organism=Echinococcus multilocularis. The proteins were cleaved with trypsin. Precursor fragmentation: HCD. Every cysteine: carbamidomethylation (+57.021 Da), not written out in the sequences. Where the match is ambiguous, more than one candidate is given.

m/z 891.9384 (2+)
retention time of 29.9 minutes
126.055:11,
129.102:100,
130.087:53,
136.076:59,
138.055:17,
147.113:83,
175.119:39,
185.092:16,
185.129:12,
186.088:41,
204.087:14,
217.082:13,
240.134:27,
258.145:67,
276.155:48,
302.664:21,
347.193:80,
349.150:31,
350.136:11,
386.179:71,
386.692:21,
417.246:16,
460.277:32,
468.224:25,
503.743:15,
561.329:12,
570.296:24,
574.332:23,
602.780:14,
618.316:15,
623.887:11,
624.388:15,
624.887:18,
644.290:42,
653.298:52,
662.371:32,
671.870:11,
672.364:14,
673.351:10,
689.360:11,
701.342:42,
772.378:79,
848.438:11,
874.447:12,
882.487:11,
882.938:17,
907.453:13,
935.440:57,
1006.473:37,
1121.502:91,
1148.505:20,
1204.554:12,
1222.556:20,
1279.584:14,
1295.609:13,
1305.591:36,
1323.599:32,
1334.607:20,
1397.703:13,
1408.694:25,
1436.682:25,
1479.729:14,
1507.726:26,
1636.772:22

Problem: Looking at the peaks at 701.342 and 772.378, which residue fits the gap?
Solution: gap=71.036; residue=alanine (A); residue mass=71.037

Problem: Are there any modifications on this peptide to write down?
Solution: No, there is none to report.

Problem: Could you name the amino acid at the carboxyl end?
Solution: Lysine, i.e. K.

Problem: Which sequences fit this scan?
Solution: RGGDIAMAYADTTLAEK
How sure: 99%
Other possibilities: -

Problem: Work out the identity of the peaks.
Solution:
y_1 147.113
y_2 276.155
y_3 347.193
y_4 460.277
y_5 561.329
y_6 662.371
y_8 848.438
y_13 1397.703
b_4 386.179
b_6 570.296
b_7 701.342
b_8 772.378
b_8^2 386.692
b_9 935.440
b_9^2 468.224
b_10 1006.473
b_10^2 503.743
b_11 1121.502
b_12 1222.556
b_13 1323.599
b_14 1436.682
b_15 1507.726
b_16 1636.772
y_1-H2O 129.102
y_1-NH3 130.087
y_2-H2O 258.145
b_12-H2O 1204.554
b_12-H2O^2 602.780
b_13-H2O 1305.591
b_13-H2O^2 653.298
a_13 1295.609
a_14 1408.694
a_15 1479.729
parent-H2O^2 882.938
int. IA 185.129
int. DT 217.082
int. YAD 350.136
imm Y 136.076

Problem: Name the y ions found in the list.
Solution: y1, y2, y3, y4, y5, y6, y8 and y13.

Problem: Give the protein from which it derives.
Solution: UDP-glucose 4-epimerase (EmuJ_000984800, A0A068YIL7), residues 299 to 315.

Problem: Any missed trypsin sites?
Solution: 1 left uncut: after R1.